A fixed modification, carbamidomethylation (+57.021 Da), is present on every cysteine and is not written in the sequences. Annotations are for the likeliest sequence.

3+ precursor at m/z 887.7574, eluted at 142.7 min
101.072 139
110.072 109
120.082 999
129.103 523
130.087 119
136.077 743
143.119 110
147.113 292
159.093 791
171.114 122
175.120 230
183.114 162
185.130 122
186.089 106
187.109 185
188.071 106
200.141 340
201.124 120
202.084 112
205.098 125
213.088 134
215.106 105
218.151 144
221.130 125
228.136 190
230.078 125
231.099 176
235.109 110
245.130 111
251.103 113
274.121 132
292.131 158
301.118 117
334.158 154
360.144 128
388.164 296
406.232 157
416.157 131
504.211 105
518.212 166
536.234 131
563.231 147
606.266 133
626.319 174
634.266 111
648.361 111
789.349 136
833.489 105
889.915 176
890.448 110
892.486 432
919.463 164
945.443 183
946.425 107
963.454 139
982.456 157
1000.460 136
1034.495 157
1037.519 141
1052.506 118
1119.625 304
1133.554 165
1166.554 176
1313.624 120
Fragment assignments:
ion	m/z
a1	101.072
F immonium	120.082
y1-18	129.103
y1-17	130.087
Y immonium	136.077
y1	147.113
a2	200.141
y2-17	201.124
y2	218.151
b2	228.136
y4	406.232
y6	648.361
y8	892.486
b9-18	945.443
b9-17	946.425
b9	963.454
y9-18	1034.495
y9	1052.506
y10	1166.554
y11	1313.624
Peptide: QVSYEDGLALANSFNCPFLETSAK (very likely, 90%)
Chemical formula: C117H177N29O40S
Error: +2.8 ppm
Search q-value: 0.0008
From protein: Ras-like protein 1 (RAS1, Q59XU5)
Taxon: Candida albicans
Order not shown by the fragments: Q1-V2, S3-A9, L10-S13, P17-F18, L19-E20, T21-S22

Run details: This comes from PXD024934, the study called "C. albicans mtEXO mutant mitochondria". The material is from Candida albicans. Sample conditions: material: isolated mitochondria; extract: FASP trypsin digest. For digestion, trypsin was used. Fragmentation: HCD; instrument: LTQ Orbitrap Elite.